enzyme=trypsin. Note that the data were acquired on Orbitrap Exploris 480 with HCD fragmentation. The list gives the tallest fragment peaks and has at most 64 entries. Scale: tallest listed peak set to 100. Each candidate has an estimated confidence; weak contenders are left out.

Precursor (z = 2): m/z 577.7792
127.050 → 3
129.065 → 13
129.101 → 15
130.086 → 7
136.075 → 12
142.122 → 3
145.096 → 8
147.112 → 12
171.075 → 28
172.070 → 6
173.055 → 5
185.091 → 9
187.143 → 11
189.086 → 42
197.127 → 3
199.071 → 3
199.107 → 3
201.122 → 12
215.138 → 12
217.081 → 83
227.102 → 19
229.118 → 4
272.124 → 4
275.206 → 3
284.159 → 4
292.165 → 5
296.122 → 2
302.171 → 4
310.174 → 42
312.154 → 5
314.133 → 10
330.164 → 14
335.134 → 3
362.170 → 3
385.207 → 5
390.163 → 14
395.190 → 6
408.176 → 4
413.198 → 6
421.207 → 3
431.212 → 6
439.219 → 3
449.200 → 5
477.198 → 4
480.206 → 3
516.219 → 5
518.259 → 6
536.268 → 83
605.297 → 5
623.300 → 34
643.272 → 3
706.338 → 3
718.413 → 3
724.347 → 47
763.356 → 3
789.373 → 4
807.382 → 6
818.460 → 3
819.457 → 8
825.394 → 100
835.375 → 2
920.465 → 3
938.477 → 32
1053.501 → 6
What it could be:
1. TDITTSPEYK: confident, 99%
Chemical formula: C50H79N11O20
Intensity explained: 83%
Cleavages seen: 9 of 9
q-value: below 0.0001
Neutral mass: 1153.544 Da
Residues the ladder does not order: none
Ions assigned:
127.050 → 3 "?"
129.065 → 13 "?"
129.101 → 15 "y1-H2O"
130.086 → 7 "y1-NH3"
136.075 → 12 "Y immonium"
142.122 → 3 "?"
145.096 → 8 "?"
147.112 → 12 "y1"
171.075 → 28 "?"
172.070 → 6 "?"
173.055 → 5 "?"
185.091 → 9 "int(SP)"
187.143 → 11 "int(IT-CO)"
189.086 → 42 "a2"
197.127 → 3 "int(IT-H2O)"
199.071 → 3 "b2-H2O"
199.107 → 3 "int(PE-CO)"
201.122 → 12 "int(DI-CO)"
215.138 → 12 "int(IT)"
217.081 → 83 "b2"
227.102 → 19 "int(PE)"
229.118 → 4 "int(DI)"
272.124 → 4 "?"
275.206 → 3 "?"
284.159 → 4 "?"
292.165 → 5 "y2-H2O"
296.122 → 2 "int(SPE-H2O)"
302.171 → 4 "a3"
310.174 → 42 "y2"
312.154 → 5 "y5++"
314.133 → 10 "int(SPE)"
330.164 → 14 "b3"
335.134 → 3 "?"
362.170 → 3 "?"
385.207 → 5 "?"
390.163 → 14 "int(PEY)"
395.190 → 6 "?"
408.176 → 4 "?"
413.198 → 6 "y7++"
421.207 → 3 "y3-H2O"
431.212 → 6 "b4"
439.219 → 3 "y3"
449.200 → 5 "?"
477.198 → 4 "int(SPEY)"
480.206 → 3 "?"
516.219 → 5 "?"
518.259 → 6 "y4-H2O"
536.268 → 83 "y4"
605.297 → 5 "?"
623.300 → 34 "y5"
643.272 → 3 "?"
706.338 → 3 "y6-H2O"
718.413 → 3 "?"
724.347 → 47 "y6"
763.356 → 3 "?"
789.373 → 4 "?"
807.382 → 6 "y7-H2O"
818.460 → 3 "?"
819.457 → 8 "?"
825.394 → 100 "y7"
835.375 → 2 "?"
920.465 → 3 "y8-H2O"
938.477 → 32 "y8"
1053.501 → 6 "y9"